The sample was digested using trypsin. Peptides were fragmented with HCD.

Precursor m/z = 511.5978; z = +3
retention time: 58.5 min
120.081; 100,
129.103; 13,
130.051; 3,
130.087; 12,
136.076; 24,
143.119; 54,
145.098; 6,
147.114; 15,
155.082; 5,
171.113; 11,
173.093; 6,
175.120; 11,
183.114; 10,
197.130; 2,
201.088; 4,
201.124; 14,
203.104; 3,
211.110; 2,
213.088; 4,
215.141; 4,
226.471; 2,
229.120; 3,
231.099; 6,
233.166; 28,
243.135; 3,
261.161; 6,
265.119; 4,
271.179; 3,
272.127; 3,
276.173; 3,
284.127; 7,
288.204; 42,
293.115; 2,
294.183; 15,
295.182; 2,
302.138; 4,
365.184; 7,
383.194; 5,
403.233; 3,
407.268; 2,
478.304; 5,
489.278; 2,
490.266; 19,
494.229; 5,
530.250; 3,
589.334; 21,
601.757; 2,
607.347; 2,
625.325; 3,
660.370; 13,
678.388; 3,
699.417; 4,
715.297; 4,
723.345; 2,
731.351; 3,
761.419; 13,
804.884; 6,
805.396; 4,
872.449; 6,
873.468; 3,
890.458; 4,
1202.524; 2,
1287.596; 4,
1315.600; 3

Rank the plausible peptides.
EVATEIETAVSDLR, 99%

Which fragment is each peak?
288.204 y2, 589.334 y5, 490.266 y4, 201.124 a2, 660.370 y6, 761.419 y7, 175.120 y1, 284.127 internal-ATE-H2O, 872.449 y8-H2O, 383.194 b4-H2O, 890.458 y8, 302.138 internal-ATE, 403.233 y3, 530.250 b5, 625.325 b6-H2O, 229.120 b2, 271.179 y2-NH3, 211.110 b2-H2O